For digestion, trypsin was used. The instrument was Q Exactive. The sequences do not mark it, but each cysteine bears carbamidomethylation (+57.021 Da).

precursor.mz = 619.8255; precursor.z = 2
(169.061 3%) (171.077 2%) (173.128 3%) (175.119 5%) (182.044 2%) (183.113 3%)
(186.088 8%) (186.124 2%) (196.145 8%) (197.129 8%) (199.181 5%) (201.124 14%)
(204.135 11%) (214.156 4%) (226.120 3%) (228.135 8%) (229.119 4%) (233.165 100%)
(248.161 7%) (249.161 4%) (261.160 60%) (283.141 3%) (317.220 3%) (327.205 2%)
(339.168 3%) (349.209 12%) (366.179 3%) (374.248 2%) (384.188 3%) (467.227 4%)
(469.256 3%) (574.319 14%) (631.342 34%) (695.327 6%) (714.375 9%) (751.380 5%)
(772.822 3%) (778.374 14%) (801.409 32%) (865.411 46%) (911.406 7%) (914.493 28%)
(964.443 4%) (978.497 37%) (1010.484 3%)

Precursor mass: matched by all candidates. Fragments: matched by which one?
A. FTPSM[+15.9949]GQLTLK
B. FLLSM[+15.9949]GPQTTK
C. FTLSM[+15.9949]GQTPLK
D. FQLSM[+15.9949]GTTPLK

B (FLLSM[+15.9949]GPQTTK).

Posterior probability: 0.99
Peak annotations: 173.128 LS-CO internal, 183.113 LS-H2O internal, 201.124 LS internal, 226.120 PQ internal, 233.165 a2, 248.161 y2, 261.160 b2, 283.141 GPQ internal, 349.209 y3, 374.248 b3, 384.188 GPQT internal, 574.319 y5, 631.342 y6, 714.375 y7-CH4SO, 778.374 y7, 801.409 y8-CH4SO, 865.411 y8, 914.493 y9-CH4SO, 978.497 y9